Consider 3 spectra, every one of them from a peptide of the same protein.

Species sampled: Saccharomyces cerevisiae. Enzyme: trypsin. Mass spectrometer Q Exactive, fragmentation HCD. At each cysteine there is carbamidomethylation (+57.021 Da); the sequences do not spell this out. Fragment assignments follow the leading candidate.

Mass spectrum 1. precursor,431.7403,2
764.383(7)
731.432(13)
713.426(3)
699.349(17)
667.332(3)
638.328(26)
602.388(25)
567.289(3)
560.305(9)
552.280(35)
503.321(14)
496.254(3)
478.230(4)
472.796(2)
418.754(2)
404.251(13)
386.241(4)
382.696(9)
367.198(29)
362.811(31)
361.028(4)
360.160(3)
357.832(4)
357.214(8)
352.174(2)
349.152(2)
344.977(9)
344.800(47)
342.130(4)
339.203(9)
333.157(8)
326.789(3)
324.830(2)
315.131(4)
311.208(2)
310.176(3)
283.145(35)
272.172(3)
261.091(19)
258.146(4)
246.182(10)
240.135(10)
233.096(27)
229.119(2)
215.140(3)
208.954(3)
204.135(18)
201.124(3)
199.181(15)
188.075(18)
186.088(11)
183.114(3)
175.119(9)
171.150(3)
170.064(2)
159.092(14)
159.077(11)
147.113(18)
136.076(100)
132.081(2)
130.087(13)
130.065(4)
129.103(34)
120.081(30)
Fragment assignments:
ion	m/z
y1 +K	147.113
y2 +V	246.182
y4 +GT	404.251
y5 +V	503.321
y6 +V	602.388
y7 +E	731.432
b2 +ME	261.091
b3 +V	360.160
y1-H2O	129.103
y1-NH3	130.087
y4-H2O	386.241
y7-H2O	713.426
y7-H2O(2+)	357.214
a2	233.096
internal-VGT-H2O	240.135
internal-VGT	258.146
Proposed peptide: MEVVGTVK (99%)

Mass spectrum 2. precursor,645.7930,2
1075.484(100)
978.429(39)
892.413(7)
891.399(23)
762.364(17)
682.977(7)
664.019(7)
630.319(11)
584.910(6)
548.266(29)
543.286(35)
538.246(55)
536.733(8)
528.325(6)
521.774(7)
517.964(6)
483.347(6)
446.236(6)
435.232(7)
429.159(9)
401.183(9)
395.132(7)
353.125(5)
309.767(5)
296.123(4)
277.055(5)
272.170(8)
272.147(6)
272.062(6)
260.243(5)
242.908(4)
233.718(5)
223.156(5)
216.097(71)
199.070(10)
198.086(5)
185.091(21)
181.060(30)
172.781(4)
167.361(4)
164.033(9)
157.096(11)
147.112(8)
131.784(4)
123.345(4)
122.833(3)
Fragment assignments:
ion	m/z
y1 +K	147.112
y5	548.266
y7 +DV	762.364
y8 +E	891.399
y9 +S	978.429
y10 +P	1075.484
y10(2+)	538.246
b2 +SQ	216.097
b2-H2O	198.086
b2-NH3	199.070
b3-NH3	296.123
internal-PS-CO	157.096
internal-PS	185.091
internal-PSED	429.159
Proposed peptide: SQPSEDVSQADK (99%)

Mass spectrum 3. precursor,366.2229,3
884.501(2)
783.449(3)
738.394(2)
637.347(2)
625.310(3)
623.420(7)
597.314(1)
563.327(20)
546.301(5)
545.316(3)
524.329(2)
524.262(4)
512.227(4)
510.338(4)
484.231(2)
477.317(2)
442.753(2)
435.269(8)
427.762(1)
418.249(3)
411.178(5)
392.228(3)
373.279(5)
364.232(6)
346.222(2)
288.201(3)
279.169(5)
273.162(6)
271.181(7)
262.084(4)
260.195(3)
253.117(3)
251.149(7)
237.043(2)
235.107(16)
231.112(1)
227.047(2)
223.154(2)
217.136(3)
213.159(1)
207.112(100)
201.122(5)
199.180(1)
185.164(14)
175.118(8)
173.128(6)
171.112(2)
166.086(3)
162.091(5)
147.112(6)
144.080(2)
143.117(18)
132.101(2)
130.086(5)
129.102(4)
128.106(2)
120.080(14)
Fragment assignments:
ion	m/z
y1 +K	147.112
y2 +L	260.195
y3 +L	373.279
y4 +H	510.338
y5 +L	623.420
y6 +C	783.449
y6(2+)	392.228
y7 +T	884.501
y7(2+)	442.753
b2 +LV	213.159
y1-H2O	129.102
y1-NH3	130.086
a2	185.164
Proposed peptide: LVTCLHLLK (99%)

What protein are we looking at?
Transcriptional repressor OPI1 (OPI1, P21957).

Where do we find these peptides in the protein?
SQPSEDVSQADK (31-42), LVTCLHLLK (139-147), MEVVGTVK (219-226).

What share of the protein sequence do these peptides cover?
Coverage by residue: 29 of 404 (7%).